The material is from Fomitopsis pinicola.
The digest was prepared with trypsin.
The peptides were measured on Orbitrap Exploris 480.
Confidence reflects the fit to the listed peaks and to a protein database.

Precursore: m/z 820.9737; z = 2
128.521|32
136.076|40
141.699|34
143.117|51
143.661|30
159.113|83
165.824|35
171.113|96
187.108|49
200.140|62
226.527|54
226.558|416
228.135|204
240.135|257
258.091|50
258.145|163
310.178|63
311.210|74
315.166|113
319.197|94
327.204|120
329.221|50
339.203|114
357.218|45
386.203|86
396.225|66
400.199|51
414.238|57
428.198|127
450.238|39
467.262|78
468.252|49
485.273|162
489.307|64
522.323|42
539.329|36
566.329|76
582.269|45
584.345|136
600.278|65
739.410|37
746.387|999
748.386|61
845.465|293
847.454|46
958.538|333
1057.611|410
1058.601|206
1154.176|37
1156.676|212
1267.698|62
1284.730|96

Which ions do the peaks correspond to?
- 143.117: a2
- 159.113: int(SV-CO)
- 171.113: b2
- 187.108: int(SV)
- 200.140: y2-H2O
- 228.135: int(VQ)
- 240.135: b3-H2O
- 258.091: int(PC[+57.0215])
- 258.145: b3
- 315.166: int(SVQ)
- 319.197: y3
- 327.204: int(VQV)
- 329.221: a4
- 339.203: b4-H2O
- 357.218: b4
- 386.203: int(ASVQ)
- 414.238: int(SVQV)
- 428.198: int(PC[+57.0215]GI)
- 467.262: b5-H2O
- 468.252: b5-NH3
- 485.273: b5
- 489.307: y5
- 566.329: b6-H2O
- 584.345: b6
- 600.278: int(PC[+57.0215]GITA)
- 746.387: y7
- 845.465: y8
- 958.538: y9
- 1057.611: y10
- 1156.676: y11
- 1267.698: y12-NH3
- 1284.730: y12

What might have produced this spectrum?
VASVQVVIVPC[+57.0215]GITAK
Match confidence: 99%
Not ruled out: none found

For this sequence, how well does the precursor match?
Error -0.2 ppm vs. calculated m/z 820.9738.

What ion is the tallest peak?
The peak at m/z 746.387 is assigned to y7, which represents the last 7 residues (PCGITAK), charge 1+.